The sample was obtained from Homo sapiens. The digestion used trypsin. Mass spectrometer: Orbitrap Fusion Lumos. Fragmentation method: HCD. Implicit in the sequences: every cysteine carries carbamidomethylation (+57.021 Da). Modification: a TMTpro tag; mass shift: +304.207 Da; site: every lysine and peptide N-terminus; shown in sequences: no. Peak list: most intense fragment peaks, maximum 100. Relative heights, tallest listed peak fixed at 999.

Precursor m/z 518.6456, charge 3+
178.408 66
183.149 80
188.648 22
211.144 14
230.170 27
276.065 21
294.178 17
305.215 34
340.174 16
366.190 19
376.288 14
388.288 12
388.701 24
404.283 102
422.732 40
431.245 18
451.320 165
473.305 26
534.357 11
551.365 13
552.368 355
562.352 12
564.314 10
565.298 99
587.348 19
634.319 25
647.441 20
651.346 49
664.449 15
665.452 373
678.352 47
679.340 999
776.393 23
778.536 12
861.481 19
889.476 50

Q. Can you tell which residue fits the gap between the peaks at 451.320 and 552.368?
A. Gap of 101.048 observed, consistent with residue mass 101.048 for threonine (T).

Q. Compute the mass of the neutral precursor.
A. 1552.915 Da. Working: subtract the proton mass 1.00728 from the m/z, then multiply by 3.

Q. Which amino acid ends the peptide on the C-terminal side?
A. K = lysine.

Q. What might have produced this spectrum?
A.
1. VCN[+0.9840]PIITK | high, 99%

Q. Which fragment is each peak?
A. 451.320: y(1) +K | 552.368: y(2) +T | 665.452: y(3) +I | 778.536: y(4) +I | 404.283: b(1) +V | 564.314: b(2) +C | 679.340: b(3) +N[+0.9840] | 776.393: b(4) +P | 889.476: b(5) +I | 534.357: y(2)-18 | 647.441: y(3)-18 | 376.288: a(1) | 651.346: a(3) | 861.481: a(5) | 183.149: PI-28 internal | 211.144: PI internal | 276.065: CN[+0.9840] internal | 305.215: cleaved tag